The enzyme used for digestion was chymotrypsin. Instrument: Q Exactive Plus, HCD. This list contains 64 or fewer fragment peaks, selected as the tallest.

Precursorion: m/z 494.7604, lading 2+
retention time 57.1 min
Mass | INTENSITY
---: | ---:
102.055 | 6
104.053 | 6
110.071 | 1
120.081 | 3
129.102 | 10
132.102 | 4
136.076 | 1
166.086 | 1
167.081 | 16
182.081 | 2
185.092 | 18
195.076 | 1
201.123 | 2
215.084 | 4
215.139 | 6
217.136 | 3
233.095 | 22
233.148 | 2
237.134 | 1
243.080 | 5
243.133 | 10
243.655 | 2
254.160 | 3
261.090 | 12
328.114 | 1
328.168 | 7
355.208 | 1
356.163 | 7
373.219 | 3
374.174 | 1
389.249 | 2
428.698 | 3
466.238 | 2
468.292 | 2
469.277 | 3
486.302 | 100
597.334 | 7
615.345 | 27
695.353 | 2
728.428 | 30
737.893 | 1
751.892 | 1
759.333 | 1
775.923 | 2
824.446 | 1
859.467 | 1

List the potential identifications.
EMIEPRTL (99%)

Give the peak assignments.
132.102 y(1) | 233.148 y(2) | 389.249 y(3) | 486.302 y(4) | 243.655 y(4)++ | 615.345 y(5) | 728.428 y(6) | 859.467 y(7) | 261.090 b(2) | 374.174 b(3) | 215.139 y(2)-H2O | 468.292 y(4)-H2O | 469.277 y(4)-NH3 | 597.334 y(5)-H2O | 243.080 b(2)-H2O | 356.163 b(3)-H2O | 102.055 a(1) | 233.095 a(2) | 243.133 int(IE) | 254.160 int(PR) | 355.208 int(PRT) | 104.053 immonium M

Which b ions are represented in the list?
b2 and b3.

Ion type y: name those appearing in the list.
y1, y2, y3, y4, y5, y6 and y7.